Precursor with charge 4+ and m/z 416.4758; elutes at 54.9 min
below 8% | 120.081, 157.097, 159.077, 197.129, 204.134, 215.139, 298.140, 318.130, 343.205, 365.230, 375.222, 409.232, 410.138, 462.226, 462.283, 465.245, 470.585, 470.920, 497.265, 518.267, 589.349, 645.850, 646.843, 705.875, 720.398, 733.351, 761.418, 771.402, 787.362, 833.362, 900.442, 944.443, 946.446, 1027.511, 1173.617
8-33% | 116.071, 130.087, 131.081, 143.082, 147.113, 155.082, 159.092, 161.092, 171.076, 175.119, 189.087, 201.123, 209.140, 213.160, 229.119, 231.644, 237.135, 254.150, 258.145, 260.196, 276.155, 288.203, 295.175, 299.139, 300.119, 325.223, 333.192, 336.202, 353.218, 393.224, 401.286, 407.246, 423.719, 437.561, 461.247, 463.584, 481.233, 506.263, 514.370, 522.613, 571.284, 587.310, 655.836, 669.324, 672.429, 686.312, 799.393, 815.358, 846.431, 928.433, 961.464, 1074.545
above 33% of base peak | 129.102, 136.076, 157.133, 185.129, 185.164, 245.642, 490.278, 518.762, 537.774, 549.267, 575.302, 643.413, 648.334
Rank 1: PGVVHVIDIDRGEEK
Reliability: 99%
Mods: none; Calculated mass: 1661.8737 Da; Error: +0.2 ppm; Matched intensity: 36%; Measured neutral mass: 1661.874 Da; Residues the ladder does not order: D10-E13
Interpreted peaks:
m/z 490.278: b(5)
m/z 129.102: y(1)-H2O
m/z 245.642: b(5)++
m/z 537.774: y(9)++
m/z 147.113: y(1)
m/z 254.150: b(3)
m/z 130.087: y(1)-NH3
m/z 423.719: y(7)++
m/z 353.218: b(4)
m/z 481.233: y(8)++
m/z 961.464: y(8)
m/z 506.263: b(14)+++
m/z 655.836: y(11)++
m/z 522.613: y(14)+++
m/z 155.082: b(2)
m/z 437.561: y(11)+++
m/z 258.145: y(2)-H2O
m/z 587.310: y(10)++
m/z 295.175: b(6)++
m/z 325.223: a(4)
m/z 846.431: y(7)
m/z 276.155: y(2)
m/z 393.224: int(GVVH)
m/z 1074.545: y(9)
m/z 336.202: int(VVH)
m/z 462.283: a(5)
m/z 470.920: y(12)+++ 13C
m/z 470.585: y(12)+++
m/z 409.232: b(8)++
m/z 589.349: b(6)
m/z 1173.617: y(10)
m/z 733.351: y(6)
m/z 465.245: int(HVID)

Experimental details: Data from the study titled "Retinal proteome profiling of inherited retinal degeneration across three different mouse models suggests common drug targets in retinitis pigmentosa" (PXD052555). The origin of the sample is Mus musculus. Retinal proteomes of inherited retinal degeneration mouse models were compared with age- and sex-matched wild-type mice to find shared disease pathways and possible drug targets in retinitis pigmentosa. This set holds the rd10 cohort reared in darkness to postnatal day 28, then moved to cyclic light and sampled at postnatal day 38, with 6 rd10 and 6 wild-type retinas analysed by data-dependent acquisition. Peptides were generated by digestion with trypsin. Fragment spectra were generated by HCD and measured on Q Exactive.